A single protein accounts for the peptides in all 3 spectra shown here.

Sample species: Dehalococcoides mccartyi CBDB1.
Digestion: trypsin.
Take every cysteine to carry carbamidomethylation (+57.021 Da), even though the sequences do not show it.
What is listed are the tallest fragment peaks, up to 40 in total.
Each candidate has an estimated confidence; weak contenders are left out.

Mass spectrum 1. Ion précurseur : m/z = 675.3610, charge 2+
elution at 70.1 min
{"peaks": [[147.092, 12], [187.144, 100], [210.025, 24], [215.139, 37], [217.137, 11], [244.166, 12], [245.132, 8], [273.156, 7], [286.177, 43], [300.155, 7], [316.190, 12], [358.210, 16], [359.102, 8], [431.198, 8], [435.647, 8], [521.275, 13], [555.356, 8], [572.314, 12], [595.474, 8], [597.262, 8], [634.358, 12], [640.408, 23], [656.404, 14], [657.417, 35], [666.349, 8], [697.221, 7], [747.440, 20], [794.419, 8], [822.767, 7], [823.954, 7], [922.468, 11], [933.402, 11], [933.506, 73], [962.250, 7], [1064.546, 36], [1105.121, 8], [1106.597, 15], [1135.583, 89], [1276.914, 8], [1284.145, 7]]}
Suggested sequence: TIAMGELIYNPK
How sure: high, 99%
Could also be: none close
Fragment ions:
a2 187.144
b2 215.139
y2 244.166
b3 286.177
internal GEL 300.155
y3 358.210
internal MGEL 431.198
y4 521.275
y5 634.358
y6 747.440
y8 933.506
y9 1064.546
y10 1135.583

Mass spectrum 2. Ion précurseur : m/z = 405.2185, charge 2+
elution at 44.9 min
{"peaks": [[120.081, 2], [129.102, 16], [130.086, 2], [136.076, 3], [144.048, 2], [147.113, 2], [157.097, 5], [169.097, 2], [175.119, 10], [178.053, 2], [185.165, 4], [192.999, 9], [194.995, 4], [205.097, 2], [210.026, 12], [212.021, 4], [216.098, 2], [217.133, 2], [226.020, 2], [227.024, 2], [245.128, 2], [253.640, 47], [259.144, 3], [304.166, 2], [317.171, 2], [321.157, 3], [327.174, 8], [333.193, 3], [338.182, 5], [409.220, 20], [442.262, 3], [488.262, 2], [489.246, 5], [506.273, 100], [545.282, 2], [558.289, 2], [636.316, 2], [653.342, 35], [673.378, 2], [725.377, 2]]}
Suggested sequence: GVFPAYR
How sure: high, 99%
Could also be: none close
Fragment ions:
imm. F 120.081
a2 129.102
imm. Y 136.076
b2 157.097
internal PA 169.097
y1 175.119
y4-NH3++ 245.128
y4++ 253.640
b3 304.166
y2-NH3 321.157
y5++ 327.174
y2 338.182
y3 409.220
y4-H2O 488.262
y4-NH3 489.246
y4 506.273
y5-NH3 636.316
y5 653.342

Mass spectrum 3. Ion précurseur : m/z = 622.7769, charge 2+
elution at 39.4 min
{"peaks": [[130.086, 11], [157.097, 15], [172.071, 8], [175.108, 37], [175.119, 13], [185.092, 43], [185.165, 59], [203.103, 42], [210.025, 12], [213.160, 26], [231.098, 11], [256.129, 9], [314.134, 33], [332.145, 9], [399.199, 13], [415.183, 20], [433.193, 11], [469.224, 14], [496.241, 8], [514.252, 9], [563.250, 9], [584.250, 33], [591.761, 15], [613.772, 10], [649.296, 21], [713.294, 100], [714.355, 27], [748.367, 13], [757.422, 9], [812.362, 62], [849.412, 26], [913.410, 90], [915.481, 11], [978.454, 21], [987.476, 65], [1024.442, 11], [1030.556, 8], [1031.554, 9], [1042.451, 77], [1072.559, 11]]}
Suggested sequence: TTETVEDM[Oxidation]FR
How sure: high, 99%
Could also be: none close
Fragment ions:
a2 175.108
y1 175.119
b2-H2O 185.092
b2 203.103
internal TE 231.098
b3-H2O 314.134
b3 332.145
b4-H2O 415.183
b4 433.193
y3 469.224
b5-H2O 514.252
y9-H2O++ 563.250
y4 584.250
p-H2O++ 613.772
y5-CH4SO 649.296
y5 713.294
y6-CH4SO 748.367
y6 812.362
y7-CH4SO 849.412
y7 913.410
y8-CH4SO 978.454
y8-H2O 1024.442
y8 1042.451

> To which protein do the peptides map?
Vitamin B12-dependent ribonucleotide reductase (nrdA, A0A916KLQ9).

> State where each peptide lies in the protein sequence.
TTETVEDMFR (43-52), TIAMGELIYNPK (57-68), GVFPAYR (411-417).

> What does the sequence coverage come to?
29 of the 761 residues, or 4%.